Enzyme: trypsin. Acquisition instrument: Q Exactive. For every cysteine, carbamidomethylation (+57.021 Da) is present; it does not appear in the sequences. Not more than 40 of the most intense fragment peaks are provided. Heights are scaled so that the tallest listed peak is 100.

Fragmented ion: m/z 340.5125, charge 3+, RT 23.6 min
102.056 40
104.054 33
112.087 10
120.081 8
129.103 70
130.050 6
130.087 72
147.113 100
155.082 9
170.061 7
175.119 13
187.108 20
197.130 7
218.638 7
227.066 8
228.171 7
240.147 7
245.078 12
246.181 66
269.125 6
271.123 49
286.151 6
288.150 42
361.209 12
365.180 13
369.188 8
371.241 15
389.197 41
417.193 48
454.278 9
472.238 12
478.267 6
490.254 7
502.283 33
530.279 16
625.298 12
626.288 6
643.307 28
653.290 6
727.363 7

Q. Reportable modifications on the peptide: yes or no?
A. No, there is none to report.

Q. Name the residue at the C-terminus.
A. K, that is, lysine.

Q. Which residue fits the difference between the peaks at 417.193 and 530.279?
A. The gap is 113.086, which matches leucine or isoleucine (L/I), residue mass 113.084.

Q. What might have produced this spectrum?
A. MRELEDVK
Confidence in the match: confident, 99%
Close rivals: none

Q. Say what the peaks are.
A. 102.056 -> E immonium; 104.054 -> M immonium; 112.087 -> R-NH3 immonium; 129.103 -> y1-H2O; 130.087 -> y1-NH3; 147.113 -> y1; 227.066 -> internal ED-H2O; 228.171 -> y2-H2O; 245.078 -> internal ED; 246.181 -> y2; 271.123 -> b2-NH3; 286.151 -> internal RE; 288.150 -> b2; 361.209 -> y3; 389.197 -> a3; 417.193 -> b3; 472.238 -> y4-H2O; 490.254 -> y4; 502.283 -> a4; 530.279 -> b4

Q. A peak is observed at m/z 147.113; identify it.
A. At m/z 147.113 the ion is y1, which denotes the last residue (K), charge 1+.

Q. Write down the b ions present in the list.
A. b2, b3 and b4.